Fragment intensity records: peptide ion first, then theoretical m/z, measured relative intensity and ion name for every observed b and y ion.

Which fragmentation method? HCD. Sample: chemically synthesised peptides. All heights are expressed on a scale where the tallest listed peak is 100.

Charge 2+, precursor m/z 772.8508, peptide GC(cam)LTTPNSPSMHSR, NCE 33
175.119 16 y1
218.059 32 b2
262.151 6 y2
331.143 10 b3
399.210 5 y3
432.191 6 b4
506.735 18 y9^2+
557.259 5 y10^2+
607.783 3 y11^2+
617.282 3 y5
714.335 19 y6
801.367 7 y7
915.410 7 y8
1012.463 100 y9
1113.511 20 y10
1214.558 23 y11
1327.642 4 y12

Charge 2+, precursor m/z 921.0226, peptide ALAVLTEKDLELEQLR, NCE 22
175.119 40 y1
185.128 11 b2
256.166 59 b3
288.203 20 y2
355.234 95 b4
416.262 60 y3
468.318 66 b5
545.304 92 y4
569.366 43 b6
658.388 69 y5
687.367 45 y11^2+
698.408 38 b7
743.909 80 y12^2+
787.431 39 y6
793.443 95 y13^2+
826.503 29 b8
828.962 85 y14^2+
885.504 13 y15^2+
900.515 81 y7
941.530 63 b9
1015.542 100 y8
1054.614 19 b10
1143.637 73 y9
1183.657 36 b11
1272.679 57 y10
1296.741 19 b12
1373.727 87 y11
1425.784 25 b13
1486.811 50 y12
1666.926 12 b15

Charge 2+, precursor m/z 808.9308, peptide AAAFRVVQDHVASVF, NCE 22
166.086 7 y1
265.155 4 y2
423.224 4 y4
522.292 4 y5
548.288 32 b10^2+
597.823 58 b11^2+
633.341 100 b12^2+
659.351 10 y6
676.857 79 b13^2+
715.425 7 b7
726.391 85 b14^2+
843.484 7 b8
902.437 3 y8
1095.569 10 b10
1194.638 6 b11

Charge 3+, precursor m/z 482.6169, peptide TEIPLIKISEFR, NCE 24
175.119 1 y1
231.098 51 b2
322.187 4 y2
326.177 2 y5^2+
344.182 11 b3
390.224 1 y6^2+
441.234 1 b4
446.766 2 y7^2+
451.230 1 y3
503.308 2 y8^2+
538.262 3 y4
551.835 100 y9^2+
554.318 1 b5
608.377 59 y10^2+
651.346 3 y5
667.403 1 b6
672.898 7 y11^2+
892.525 1 y7

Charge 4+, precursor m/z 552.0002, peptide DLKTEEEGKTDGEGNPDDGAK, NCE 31
147.113 5 y1
218.150 1 y2
229.118 4 b2
275.171 10 y3
301.643 75 y6^2+
357.213 3 b3
358.664 3 y7^2+
390.198 12 y4
423.198 3 b7^2+
458.261 3 b4
478.219 4 b13^3+
497.218 3 y15^3+
497.227 3 b14^3+
505.225 16 y5
587.304 4 b5
602.278 100 y6
623.794 4 b11^2+
652.304 8 b12^2+
659.628 1 y19^3+
680.802 3 y14^2+
686.963 2 b20^3+
716.346 9 b6
716.826 7 b13^2+
745.324 23 y15^2+
745.336 23 b14^2+
773.342 4 y8
802.358 8 b15^2+
845.389 5 b7
902.410 2 b8

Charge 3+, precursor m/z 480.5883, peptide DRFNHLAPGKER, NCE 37
175.119 26 y1
272.135 2 b2
293.669 25 y5^2+
304.162 4 y2
329.188 3 y6^2+
335.656 61 b5^2+
385.730 1 y7^2+
392.198 12 b6^2+
419.204 3 b3
427.717 5 b7^2+
432.257 4 y3
454.259 1 y8^2+
489.278 21 y4
533.247 48 b4
586.331 100 y5
657.368 44 y6
670.306 70 b5
770.452 8 y7
783.390 3 b6
854.427 4 b7

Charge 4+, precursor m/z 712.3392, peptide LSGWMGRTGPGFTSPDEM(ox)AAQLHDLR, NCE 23
175.119 9 y1
201.123 58 b2
288.203 36 y2
403.230 6 y3
444.224 15 b4
445.221 5 b8^2+
462.257 5 y8^2+
471.226 17 y12^3+
540.289 12 y4
575.265 12 b5
600.296 13 y10^2+
624.303 6 b12^2+
634.300 17 y17^3+
657.809 8 y11^2+
674.827 15 b13^2+
706.335 100 y12^2+
718.343 11 b14^2+
739.024 6 y20^3+
749.851 21 y13^2+
758.031 68 y21^3+
800.375 29 y14^2+
801.711 93 y22^3+
852.469 10 y7
863.737 32 y23^3+
882.744 88 y24^3+
902.420 11 y16^2+
911.755 60 y25^3+
923.506 7 y8
946.456 9 b9
950.947 9 y17^2+